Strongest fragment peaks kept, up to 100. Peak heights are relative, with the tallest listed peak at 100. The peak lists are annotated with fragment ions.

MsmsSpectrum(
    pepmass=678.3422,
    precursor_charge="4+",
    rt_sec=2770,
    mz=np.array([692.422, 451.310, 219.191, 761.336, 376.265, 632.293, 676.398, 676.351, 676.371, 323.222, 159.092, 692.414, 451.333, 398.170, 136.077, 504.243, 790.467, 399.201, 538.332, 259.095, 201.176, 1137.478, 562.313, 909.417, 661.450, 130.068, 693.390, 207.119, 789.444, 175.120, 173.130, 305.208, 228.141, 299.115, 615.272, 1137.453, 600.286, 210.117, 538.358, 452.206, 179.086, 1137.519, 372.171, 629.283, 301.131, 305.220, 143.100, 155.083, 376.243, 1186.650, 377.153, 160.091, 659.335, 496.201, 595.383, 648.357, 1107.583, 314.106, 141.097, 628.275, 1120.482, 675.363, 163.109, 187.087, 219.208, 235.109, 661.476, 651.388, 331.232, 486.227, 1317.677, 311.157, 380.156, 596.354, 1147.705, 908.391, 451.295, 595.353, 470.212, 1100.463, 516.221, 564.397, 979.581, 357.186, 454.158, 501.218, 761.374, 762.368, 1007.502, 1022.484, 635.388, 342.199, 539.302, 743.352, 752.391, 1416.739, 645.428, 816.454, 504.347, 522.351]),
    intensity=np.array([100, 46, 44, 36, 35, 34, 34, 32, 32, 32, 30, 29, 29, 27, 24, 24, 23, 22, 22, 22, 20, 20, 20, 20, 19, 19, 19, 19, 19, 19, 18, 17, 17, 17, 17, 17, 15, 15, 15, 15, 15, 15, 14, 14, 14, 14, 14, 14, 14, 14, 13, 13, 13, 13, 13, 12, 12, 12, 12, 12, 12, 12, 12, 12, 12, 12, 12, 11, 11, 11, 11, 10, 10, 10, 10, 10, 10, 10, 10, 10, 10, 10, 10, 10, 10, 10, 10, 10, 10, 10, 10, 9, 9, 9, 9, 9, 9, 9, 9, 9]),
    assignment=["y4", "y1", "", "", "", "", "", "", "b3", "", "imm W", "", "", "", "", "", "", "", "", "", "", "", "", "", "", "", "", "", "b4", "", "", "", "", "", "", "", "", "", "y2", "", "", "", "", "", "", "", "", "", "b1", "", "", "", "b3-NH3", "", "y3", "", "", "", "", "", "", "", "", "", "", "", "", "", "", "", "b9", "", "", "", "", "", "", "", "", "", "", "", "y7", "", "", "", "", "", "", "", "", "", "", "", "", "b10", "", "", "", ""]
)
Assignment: (itraq8)-AWNLPDGQMVWESSLPGSK(itraq8)
Assignment confidence: firm, 99%
Modified residues: an iTRAQ 8-plex tag on the N-terminus and an iTRAQ 8-plex tag on K19; Formula: C108[13C]14H188N30[15N]2O35S; Precursor mass error: -23.9 ppm; Matched intensity: 18%; Bonds covered: 10 of 18; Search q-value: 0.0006; Protein: ER membrane protein complex subunit 1 (Ahy_A10g048168, A0A445B4I2); Residues: 109-127; Protein's organism: Arachis hypogaea

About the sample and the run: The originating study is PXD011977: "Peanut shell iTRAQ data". The sample originates from Arachis hypogaea. Digest: trypsin. The instrument was TripleTOF 5600.